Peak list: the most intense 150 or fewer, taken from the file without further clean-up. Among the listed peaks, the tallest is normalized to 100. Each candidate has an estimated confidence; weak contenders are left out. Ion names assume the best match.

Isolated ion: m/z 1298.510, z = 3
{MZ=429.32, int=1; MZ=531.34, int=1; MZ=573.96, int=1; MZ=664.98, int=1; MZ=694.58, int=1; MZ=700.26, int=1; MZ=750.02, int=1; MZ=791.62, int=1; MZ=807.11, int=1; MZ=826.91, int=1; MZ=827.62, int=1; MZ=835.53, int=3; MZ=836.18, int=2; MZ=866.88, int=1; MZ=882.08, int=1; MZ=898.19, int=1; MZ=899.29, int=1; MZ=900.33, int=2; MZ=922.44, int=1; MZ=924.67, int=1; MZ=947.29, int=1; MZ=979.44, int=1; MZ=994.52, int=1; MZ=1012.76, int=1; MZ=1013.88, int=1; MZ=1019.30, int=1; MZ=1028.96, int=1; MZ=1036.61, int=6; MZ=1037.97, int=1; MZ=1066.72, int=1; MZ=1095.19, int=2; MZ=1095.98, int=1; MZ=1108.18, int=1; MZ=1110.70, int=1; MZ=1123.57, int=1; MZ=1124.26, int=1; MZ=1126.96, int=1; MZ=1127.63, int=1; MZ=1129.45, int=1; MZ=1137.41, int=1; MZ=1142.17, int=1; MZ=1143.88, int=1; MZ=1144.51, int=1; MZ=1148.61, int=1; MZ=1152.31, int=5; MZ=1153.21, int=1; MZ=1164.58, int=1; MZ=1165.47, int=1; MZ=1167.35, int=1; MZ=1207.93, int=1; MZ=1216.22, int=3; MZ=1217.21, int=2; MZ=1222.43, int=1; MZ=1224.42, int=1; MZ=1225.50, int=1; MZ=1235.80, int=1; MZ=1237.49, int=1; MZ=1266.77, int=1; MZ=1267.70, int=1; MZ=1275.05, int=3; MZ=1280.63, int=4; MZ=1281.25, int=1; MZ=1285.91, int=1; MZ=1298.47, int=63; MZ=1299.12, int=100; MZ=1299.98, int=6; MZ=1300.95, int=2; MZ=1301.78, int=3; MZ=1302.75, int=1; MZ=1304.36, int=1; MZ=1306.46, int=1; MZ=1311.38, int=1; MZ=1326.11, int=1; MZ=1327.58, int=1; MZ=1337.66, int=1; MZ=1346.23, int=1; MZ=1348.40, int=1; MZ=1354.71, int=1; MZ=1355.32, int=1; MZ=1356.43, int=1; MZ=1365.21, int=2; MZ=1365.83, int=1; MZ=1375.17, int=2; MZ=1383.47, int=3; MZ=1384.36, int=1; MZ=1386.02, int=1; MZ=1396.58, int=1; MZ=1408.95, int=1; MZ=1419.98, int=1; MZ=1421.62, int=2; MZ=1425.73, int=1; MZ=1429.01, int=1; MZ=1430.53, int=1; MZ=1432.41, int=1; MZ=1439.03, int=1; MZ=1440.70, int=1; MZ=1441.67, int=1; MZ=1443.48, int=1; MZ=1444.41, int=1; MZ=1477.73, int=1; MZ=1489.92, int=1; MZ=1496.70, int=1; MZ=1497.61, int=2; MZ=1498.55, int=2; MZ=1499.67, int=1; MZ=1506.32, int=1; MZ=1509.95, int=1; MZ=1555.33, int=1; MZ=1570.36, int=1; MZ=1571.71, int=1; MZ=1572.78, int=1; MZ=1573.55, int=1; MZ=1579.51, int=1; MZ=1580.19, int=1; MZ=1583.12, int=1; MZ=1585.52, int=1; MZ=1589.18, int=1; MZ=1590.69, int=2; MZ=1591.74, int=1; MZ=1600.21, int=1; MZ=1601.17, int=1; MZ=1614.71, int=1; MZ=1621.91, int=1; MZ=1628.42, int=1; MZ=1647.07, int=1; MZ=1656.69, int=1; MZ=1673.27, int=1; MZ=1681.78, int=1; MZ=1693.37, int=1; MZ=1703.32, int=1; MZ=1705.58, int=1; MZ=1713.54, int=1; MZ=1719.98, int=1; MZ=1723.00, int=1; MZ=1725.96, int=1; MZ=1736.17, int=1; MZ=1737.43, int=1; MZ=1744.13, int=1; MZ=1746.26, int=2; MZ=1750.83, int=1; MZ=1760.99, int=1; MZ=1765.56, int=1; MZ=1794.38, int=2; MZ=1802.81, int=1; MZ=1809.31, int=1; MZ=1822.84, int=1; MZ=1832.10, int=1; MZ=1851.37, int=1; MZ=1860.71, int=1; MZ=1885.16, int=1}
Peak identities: -
Likeliest peptide: not identified

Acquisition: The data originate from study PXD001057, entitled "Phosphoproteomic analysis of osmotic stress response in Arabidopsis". Taxon: Arabidopsis thaliana. Recorded for this sample: strain: Columbia-0; genotype: wild type; time: 10 d growth, 5 min treatment; medium: modified Murashige and Skoog liquid medium with 1% sucrose; extract: soluble fraction, phosphopeptides enriched by TiO2; fraction: SCX fraction 7. Mass spectrometer used: LTQ Orbitrap. Fragment tolerance: 0.5 m/z.